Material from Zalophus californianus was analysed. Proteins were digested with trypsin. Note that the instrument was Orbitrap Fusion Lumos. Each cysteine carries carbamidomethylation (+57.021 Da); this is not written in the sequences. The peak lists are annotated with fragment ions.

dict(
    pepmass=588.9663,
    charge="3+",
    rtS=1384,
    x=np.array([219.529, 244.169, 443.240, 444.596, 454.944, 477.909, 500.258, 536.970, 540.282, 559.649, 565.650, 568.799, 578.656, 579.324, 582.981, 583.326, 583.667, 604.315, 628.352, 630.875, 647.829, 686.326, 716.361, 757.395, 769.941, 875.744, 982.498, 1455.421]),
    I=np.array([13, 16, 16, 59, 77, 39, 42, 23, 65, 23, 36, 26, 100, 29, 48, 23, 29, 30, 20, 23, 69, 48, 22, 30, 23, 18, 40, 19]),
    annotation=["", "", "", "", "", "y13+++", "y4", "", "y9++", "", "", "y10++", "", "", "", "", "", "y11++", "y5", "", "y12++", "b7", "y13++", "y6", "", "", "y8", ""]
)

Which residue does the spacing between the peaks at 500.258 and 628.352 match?
The difference is 128.094, which corresponds to lysine (K), residue mass 128.095.

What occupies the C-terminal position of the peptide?
Arginine [R].

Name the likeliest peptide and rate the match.
- YGLHSAGPPQEKTHSR - high